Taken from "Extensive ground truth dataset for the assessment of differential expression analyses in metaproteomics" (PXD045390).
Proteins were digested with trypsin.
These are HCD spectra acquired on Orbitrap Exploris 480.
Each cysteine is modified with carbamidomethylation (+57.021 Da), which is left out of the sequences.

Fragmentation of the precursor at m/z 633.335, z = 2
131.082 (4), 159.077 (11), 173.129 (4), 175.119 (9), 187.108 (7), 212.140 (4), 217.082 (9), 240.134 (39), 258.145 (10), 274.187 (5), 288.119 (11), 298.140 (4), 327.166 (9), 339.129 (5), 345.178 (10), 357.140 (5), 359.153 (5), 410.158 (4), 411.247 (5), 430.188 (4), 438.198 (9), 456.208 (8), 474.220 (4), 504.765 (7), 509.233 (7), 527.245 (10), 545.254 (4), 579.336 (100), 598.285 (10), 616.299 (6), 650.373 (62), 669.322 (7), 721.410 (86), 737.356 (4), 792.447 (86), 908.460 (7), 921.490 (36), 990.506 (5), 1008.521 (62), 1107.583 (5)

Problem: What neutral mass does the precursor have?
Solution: 1264.655 Da. Working: subtract the proton mass 1.00728 from the m/z, then multiply by 2.

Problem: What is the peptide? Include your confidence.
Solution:
  GTVSEAAAPAHVR, high

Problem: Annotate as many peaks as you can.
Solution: 131.082 = a2, 159.077 = b2, 175.119 = y1, 187.108 = int. VS, 217.082 = int. SE, 240.134 = b3-18, 258.145 = b3, 274.187 = y2, 288.119 = int. SEA, 327.166 = b4-18, 345.178 = b4, 359.153 = int. SEAA, 411.247 = y3, 456.208 = b5-18, 474.220 = b5, 504.765 = y10(2+), 527.245 = b6-18, 545.254 = b6, 579.336 = y5, 598.285 = b7-18, 616.299 = b7, 650.373 = y6, 669.322 = b8-18, 721.410 = y7, 792.447 = y8, 921.490 = y9, 990.506 = y10-18, 1008.521 = y10, 1107.583 = y11

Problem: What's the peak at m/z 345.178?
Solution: The peak at m/z 345.178 comes from b4, that is, the first 4 residues (GTVS), charge 1+.

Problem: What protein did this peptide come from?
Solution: Small ribosomal subunit protein uS9 (rpsI, Q1MIP3, Rhizobium johnstonii), residues 11 to 23.

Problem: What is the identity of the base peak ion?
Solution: m/z 579.336 is assigned as y5, that is, the last 5 residues (PAHVR), charge 1+.